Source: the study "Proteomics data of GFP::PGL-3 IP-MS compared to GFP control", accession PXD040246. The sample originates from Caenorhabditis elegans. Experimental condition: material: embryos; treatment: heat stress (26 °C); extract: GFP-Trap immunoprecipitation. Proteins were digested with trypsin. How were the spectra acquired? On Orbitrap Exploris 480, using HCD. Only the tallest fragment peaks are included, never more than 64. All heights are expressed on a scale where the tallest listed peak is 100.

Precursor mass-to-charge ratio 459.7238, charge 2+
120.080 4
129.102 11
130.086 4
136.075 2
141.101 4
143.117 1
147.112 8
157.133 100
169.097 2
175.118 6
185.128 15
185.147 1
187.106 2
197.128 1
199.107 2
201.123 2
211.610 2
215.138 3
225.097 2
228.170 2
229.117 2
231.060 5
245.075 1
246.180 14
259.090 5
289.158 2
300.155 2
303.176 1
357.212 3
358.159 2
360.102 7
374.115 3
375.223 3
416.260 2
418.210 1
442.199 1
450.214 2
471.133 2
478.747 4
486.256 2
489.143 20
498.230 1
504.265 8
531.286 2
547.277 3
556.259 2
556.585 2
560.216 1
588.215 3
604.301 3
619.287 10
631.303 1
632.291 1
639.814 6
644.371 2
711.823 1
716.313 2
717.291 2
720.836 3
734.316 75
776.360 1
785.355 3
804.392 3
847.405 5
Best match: AIDDEEVK (confidence 0.99)
Mods: none
Calculated monoisotopic mass: 917.4342 Da
Mass error: -1.2 ppm
Intensity explained: 78%
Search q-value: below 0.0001
Measured neutral mass: 917.433 Da
What each peak is: 129.102: y1-H2O, 130.086: y1-NH3, 147.112: y1, 157.133: a2, 185.128: b2, 201.123: internal-ID-CO, 228.170: y2-H2O, 229.117: internal-ID, 231.060: internal-DD, 245.075: internal-DE, 246.180: y2, 259.090: internal-EE, 300.155: b3, 357.212: y3-H2O, 358.159: internal-EEV, 360.102: internal-DDE, 374.115: internal-DEE, 375.223: y3, 486.256: y4-H2O, 489.143: internal-DDEE, 504.265: y4, 619.287: y5, 716.313: y6-H2O, 717.291: y6-NH3, 734.316: y6, 847.405: y7